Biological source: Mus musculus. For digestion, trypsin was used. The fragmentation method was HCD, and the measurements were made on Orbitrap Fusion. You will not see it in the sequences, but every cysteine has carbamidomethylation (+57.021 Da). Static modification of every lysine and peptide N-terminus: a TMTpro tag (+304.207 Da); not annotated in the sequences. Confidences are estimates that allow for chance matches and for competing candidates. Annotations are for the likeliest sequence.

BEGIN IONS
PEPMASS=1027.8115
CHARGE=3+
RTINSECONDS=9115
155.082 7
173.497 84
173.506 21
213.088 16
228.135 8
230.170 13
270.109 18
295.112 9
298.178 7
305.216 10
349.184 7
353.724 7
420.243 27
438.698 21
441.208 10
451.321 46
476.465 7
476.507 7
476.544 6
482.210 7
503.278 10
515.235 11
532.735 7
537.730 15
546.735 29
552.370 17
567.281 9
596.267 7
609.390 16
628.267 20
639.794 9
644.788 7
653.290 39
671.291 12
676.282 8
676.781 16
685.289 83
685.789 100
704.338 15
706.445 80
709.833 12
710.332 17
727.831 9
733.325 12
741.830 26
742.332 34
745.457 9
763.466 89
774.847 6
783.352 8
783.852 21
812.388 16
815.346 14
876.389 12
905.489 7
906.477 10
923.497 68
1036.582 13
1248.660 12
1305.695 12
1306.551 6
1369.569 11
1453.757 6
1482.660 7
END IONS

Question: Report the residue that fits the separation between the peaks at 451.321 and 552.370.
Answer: Observed difference: 101.049. Matching residue: threonine (T). Residue mass: 101.048.

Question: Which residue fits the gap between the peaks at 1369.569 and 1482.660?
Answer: Gap of 113.091 observed, consistent with residue mass 113.084 for leucine or isoleucine (L/I).

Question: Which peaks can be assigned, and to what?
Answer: 451.32 [y1+], 552.37 [y2+], 609.39 [y3+], 706.45 [y4+], 353.72 [y4++], 763.47 [y5+], 923.50 [y6+], 1036.58 [y7+], 1248.66 [y9+], 1305.70 [y10+], 420.24 [b1+], 567.28 [b2+], 704.34 [b3+], 876.39 [b5+], 438.70 [b5++], 482.21 [b6++], 546.74 [b7++], 628.27 [b8++], 1369.57 [b9+], 685.29 [b9++], 1482.66 [b10+], 741.83 [b10++], 815.35 [b11++], 745.46 [y5-H2O+], 905.49 [y6-H2O+], 906.48 [y6-NH3+], 503.28 [b2-CH4SO+], 812.39 [b5-CH4SO+], 537.73 [b7-H2O++], 676.28 [b9-H2O++], 676.78 [b9-NH3++], 155.08 [GP internal], 213.09 [PD internal], 228.14 [NI internal], 270.11 [GPD internal], 295.11 [M[Oxidation]F internal], 305.22 [tag ion], 685.79 [b9++ iso1], 742.33 [b10++ iso1]

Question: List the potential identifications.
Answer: DM[Oxidation]HGDSEYNIM[Oxidation]FGPDICGPGTK, probability 99%

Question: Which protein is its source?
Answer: Calreticulin (Calr, P14211), residues 121 to 142.